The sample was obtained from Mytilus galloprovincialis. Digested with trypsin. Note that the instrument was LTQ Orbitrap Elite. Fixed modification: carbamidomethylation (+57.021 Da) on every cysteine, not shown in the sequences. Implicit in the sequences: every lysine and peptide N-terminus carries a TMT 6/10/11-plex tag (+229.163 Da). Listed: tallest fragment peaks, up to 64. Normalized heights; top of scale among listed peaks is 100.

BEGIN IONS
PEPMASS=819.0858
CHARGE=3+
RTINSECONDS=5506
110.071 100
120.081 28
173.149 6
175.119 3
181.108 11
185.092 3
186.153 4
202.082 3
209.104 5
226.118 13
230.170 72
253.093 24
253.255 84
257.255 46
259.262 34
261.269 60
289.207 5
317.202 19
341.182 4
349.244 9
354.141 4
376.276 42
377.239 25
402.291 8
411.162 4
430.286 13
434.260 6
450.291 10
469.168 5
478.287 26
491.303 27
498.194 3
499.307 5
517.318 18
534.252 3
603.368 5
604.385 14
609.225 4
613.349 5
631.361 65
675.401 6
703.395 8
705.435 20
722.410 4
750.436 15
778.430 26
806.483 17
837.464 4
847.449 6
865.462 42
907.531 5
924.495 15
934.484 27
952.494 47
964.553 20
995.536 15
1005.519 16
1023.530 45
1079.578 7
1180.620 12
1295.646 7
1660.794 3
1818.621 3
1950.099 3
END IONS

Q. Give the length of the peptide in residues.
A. 19 residues long.

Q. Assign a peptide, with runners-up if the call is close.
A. SISNFSSAHDTDGTTTIDK (prob. 0.99)

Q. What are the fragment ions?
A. {"H immonium": 110.071, "F immonium": 120.081, "int(AH-CO)": 181.108, "int(SN)": 202.082, "int(AH)": 209.104, "whole tag": 230.170, "int(HD)": 253.093, "a1": 289.207, "b1": 317.202, "int(HDT)": 354.141, "y1": 376.276, "a2": 402.291, "int(SAHD)": 411.162, "b2": 430.286, "int(HDTD)": 469.168, "y2": 491.303, "b3-H2O": 499.307, "b3": 517.318, "a4": 603.368, "y3": 604.385, "b4-H2O": 613.349, "b4": 631.361, "y4": 705.435, "a5": 750.436, "b5": 778.430, "y5": 806.483, "a6": 837.464, "b6-H2O": 847.449, "b6": 865.462, "y6": 907.531, "a7": 924.495, "b7-H2O": 934.484, "b7": 952.494, "y7": 964.553, "a8": 995.536, "b8-H2O": 1005.519, "b8": 1023.530, "y8": 1079.578, "y9": 1180.620, "y10": 1295.646, "y14-NH3": 1660.794}

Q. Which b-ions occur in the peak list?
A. b1, b2, b3, b4, b5, b6, b7 and b8.